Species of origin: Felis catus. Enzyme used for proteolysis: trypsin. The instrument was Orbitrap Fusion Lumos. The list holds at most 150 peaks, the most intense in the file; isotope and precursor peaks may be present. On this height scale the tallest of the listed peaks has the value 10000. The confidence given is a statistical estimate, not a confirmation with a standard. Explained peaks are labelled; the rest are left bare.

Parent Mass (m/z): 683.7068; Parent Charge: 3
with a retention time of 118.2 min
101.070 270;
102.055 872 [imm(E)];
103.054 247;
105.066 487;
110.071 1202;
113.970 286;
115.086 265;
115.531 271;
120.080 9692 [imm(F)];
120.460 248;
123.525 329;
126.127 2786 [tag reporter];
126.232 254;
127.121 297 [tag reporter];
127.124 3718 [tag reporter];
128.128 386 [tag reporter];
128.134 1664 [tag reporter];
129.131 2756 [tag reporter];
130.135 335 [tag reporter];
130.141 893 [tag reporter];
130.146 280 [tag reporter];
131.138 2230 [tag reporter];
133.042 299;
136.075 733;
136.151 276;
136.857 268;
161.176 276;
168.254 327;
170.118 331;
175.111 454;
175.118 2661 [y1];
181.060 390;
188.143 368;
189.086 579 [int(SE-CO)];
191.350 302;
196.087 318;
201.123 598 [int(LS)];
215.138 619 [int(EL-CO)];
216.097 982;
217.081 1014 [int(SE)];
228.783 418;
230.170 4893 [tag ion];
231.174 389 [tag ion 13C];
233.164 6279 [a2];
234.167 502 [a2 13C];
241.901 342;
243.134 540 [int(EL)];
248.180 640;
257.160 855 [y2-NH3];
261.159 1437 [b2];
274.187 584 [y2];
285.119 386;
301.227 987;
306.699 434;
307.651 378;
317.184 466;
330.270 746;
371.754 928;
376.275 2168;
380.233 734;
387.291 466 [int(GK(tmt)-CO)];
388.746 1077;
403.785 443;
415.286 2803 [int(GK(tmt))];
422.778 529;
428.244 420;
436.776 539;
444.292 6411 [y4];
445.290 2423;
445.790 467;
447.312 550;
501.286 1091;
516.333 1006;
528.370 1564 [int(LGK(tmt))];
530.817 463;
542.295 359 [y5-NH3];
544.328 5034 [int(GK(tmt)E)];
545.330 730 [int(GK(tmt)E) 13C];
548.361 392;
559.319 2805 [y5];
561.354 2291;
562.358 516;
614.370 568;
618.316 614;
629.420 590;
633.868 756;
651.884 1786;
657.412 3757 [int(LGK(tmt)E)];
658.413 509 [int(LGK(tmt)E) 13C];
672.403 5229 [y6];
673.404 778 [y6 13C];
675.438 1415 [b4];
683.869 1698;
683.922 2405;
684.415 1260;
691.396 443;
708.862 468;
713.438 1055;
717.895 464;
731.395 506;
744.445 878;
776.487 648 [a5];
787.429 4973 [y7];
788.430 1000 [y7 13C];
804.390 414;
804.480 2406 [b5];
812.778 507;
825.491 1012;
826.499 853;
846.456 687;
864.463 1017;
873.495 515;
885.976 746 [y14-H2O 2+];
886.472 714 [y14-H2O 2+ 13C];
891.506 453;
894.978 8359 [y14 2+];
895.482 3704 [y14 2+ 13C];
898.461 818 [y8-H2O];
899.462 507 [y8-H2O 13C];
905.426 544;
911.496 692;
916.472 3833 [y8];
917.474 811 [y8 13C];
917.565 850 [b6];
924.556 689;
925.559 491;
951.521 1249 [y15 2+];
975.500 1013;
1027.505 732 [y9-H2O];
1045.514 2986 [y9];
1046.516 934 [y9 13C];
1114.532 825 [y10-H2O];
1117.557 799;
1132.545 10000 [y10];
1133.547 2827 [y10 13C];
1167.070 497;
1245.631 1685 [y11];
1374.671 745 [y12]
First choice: FLGK(tmt)ELSEEDLDAVVR [confident]
PTMs: a TMT 6/10/11-plex tag on K4 | Molecular formula: C88[13C]4H150N21[15N]O30 | Monoisotopic mass: 2048.0993 Da | Precursor error: -0.3 ppm | Share of listed intensity explained: 71% | Protein's organism: Felis catus | Precursor neutral mass: 2048.099 Da